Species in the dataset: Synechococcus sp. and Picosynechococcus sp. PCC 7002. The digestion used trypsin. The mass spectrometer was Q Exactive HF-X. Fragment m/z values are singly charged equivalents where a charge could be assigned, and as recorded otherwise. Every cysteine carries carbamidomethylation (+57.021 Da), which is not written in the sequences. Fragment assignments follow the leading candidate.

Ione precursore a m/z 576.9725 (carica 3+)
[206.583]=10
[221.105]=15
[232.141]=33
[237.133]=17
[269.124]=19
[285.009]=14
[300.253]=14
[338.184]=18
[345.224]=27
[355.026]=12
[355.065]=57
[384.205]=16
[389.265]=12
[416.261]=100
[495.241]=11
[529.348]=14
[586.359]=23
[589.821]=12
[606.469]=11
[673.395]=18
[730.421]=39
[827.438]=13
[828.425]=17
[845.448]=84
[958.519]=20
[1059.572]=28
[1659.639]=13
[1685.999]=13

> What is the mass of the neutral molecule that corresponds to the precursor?
It comes to 1727.896 Da, via (m/z − 1.00728) × 3.

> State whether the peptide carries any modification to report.
The answer is yes: deamidation on N9.

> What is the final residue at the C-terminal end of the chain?
That is arginine (R).

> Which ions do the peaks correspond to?
232.141 (y2), 237.133 (int. VH), 269.124 (b3-H2O), 338.184 (int. VHT), 345.224 (y3), 384.205 (int. FVH), 416.261 (y4), 529.348 (y5), 586.359 (y6), 589.821 (y12-H2O^2), 673.395 (y7), 730.421 (y8), 827.438 (y9-H2O), 828.425 (y9-NH3), 845.448 (y9), 958.519 (y10), 1059.572 (y11)

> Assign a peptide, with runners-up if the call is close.
GTQFVHTLN[+0.9840]GSGLAIGR, 0.99

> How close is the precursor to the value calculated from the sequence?
Calculation gives m/z 576.9724, hence an error of +0.1 ppm.